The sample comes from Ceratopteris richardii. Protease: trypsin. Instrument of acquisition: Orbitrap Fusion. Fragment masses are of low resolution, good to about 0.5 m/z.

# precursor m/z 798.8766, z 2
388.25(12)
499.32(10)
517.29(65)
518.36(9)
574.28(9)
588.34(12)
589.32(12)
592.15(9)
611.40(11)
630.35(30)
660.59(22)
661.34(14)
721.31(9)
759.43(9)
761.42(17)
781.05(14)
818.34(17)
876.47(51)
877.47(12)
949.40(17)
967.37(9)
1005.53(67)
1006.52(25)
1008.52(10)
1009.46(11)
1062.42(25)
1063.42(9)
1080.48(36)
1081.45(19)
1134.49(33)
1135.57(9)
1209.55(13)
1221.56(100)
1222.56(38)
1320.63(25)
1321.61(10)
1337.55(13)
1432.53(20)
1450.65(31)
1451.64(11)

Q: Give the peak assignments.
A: y3 = 388.25, y4 = 517.29, y5 = 630.35, y6 = 761.42, y7 = 876.47, y8 = 1005.53, y9 = 1134.49, y10 = 1221.56, y10^2 = 611.40, y11 = 1320.63, b5 = 592.15, b6 = 721.31, b8 = 967.37, b9 = 1080.48, b10 = 1209.55, b11 = 1337.55, b12 = 1450.65, y4-18 = 499.32, b5-18 = 574.28, b7-18 = 818.34, b8-18 = 949.40, b9-18 = 1062.42, b12-18 = 1432.53, y4+i = 518.36, y7+i = 877.47, y8+i = 1006.52, b9-18+i = 1063.42, b9+i = 1081.45, y9+i = 1135.57, y10+i = 1222.56, y11+i = 1321.61, b12+i = 1451.64

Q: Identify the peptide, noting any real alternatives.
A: EFVSEEDMIEQIK
Reliability: 0.99